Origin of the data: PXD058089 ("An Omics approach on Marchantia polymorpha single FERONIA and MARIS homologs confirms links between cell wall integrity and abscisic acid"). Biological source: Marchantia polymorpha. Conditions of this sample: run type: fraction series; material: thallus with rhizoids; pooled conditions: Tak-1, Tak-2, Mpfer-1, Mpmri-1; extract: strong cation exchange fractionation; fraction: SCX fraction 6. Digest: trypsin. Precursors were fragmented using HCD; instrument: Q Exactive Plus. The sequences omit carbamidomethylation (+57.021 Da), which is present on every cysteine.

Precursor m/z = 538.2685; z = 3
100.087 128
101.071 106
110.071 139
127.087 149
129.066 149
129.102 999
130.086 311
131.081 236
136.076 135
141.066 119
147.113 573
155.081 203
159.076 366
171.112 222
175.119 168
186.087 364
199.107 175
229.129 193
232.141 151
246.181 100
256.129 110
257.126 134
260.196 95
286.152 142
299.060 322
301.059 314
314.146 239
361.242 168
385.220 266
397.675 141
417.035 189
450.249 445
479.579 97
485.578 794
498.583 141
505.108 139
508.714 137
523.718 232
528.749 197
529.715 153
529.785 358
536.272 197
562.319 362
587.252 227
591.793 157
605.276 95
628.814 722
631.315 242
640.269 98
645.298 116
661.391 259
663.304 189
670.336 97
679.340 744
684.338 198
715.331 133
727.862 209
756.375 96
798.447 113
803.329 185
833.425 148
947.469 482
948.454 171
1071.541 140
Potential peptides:
#1 TGPTGQGDTHVSTQVK	0.99
PTMs: none | Molecular formula: C66H109N21O26 | Bonds covered: 11 of 15 | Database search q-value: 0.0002 | Neutral mass: 1611.784 Da
Fragment annotation: 101.071 is Imm-Q; 110.071 is Imm-H; 129.102 is y1-H2O; 130.086 is y1-NH3; 131.081 is a2; 141.066 is b2-H2O; 147.113 is y1; 159.076 is b2; 246.181 is y2; 256.129 is b3; 450.249 is y8++; 485.578 is y14+++; 536.272 is y10++; 562.319 is y5; 591.793 is y11-NH3++; 628.814 is y12++; 661.391 is y6; 670.336 is y13-H2O++; 679.340 is y13++; 727.862 is y14++; 756.375 is y15++; 798.447 is y7; 1071.541 is y10